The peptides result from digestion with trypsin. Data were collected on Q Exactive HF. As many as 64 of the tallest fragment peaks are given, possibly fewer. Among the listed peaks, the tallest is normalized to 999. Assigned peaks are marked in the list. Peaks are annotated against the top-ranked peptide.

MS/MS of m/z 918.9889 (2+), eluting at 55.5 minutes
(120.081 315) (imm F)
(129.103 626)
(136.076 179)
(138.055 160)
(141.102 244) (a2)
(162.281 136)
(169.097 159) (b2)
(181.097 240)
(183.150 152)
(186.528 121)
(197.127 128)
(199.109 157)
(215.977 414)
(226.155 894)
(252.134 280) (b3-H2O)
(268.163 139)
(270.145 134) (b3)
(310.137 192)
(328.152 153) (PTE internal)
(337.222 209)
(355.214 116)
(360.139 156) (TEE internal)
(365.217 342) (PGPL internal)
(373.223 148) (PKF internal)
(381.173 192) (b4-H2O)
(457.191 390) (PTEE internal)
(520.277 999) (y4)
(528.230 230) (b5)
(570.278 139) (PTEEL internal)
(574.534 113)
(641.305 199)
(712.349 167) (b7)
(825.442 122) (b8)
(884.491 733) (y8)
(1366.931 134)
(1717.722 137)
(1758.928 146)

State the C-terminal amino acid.
Glutamate, symbol E.

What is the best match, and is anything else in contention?
APTEELALQPGPLPKFE
Certainty: 0.99

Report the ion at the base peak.
Assignment for m/z 520.277: y4, i.e. the last 4 residues (PKFE), charge 1+.

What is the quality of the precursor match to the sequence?
By calculation the m/z is 918.9907, which means an error of -2.0 ppm.

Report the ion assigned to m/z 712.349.
The peak at m/z 712.349 belongs to b7, i.e. the first 7 residues (APTEELA), charge 1+.

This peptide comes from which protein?
Actin cytoskeleton-regulatory complex protein END3 (IFM60648_04383, A0ABQ1A792, Aspergillus lentulus), residues 90 to 106 (other genes whose proteins hold it: 4).